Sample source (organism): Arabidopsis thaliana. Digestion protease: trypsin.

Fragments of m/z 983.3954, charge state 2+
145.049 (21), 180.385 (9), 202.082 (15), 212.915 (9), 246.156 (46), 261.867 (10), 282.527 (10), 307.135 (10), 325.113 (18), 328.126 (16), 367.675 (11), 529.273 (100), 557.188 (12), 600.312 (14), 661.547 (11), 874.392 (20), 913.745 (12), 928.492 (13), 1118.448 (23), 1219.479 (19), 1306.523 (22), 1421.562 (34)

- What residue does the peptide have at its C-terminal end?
  That is arginine (R).

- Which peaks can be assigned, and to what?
  246.156: y2
529.273: y5
600.312: y6
874.392: y8
1118.448: y10
1219.479: y11
1306.523: y12
1421.562: y13
202.082: b2
328.126: b4-18

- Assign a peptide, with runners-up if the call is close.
  NSSGAQDSTDEC[+57.0215]NAPADAR
Confidence: 99%

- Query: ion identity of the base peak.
  Identity of m/z 529.273: y5 - the last 5 residues (PADAR), charge 1+.